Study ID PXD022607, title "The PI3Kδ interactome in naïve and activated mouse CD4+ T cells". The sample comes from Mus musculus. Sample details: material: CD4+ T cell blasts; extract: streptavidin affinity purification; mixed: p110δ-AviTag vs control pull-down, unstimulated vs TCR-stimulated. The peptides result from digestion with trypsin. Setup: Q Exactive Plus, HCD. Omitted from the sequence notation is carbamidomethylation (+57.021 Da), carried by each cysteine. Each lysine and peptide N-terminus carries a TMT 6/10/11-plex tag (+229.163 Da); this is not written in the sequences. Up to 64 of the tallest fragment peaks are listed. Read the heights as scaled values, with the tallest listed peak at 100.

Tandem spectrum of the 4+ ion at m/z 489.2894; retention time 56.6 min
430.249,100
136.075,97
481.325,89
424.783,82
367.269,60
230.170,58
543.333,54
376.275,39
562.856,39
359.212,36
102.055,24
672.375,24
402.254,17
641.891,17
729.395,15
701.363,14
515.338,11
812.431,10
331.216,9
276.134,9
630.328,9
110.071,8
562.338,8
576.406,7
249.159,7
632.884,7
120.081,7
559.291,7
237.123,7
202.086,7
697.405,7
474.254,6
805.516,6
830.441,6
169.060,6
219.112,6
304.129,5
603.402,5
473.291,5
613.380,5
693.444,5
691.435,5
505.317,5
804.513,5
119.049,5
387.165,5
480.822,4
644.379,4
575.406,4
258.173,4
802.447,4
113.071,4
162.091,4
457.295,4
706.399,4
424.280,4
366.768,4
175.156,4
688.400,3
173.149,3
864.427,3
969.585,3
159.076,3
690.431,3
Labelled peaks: {"376.275": "y1 +K", "367.269": "y2++ +K", "424.783": "y3++ +D", "481.325": "y4++ +I", "562.856": "y5++ +Y", "613.380": "y6++ +T", "641.891": "y7++ +G", "359.212": "b1 +E", "430.249": "b2 +A", "543.333": "b3 +I", "672.375": "b4 +E", "729.395": "b5 +G", "830.441": "b6 +T", "632.884": "y7-H2O++", "697.405": "y8-H2O++", "812.431": "b6-H2O", "331.216": "a1", "402.254": "a2", "515.338": "a3", "644.379": "a4", "802.447": "a6", "159.076": "internal-GT", "473.291": "internal-DK", "102.055": "immonium E", "136.075": "immonium Y", "230.170": "tag ion"}
Match: EAIEGTYIDKK (prob. 99%)
PTMs: only the fixed ones; Chemical formula: C80[13C]12H151N16[15N]3O26; Theoretical neutral mass: 1953.1391 Da; Backbone bonds with an ion: 10 of 10; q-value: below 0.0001; Residues the ladder does not order: none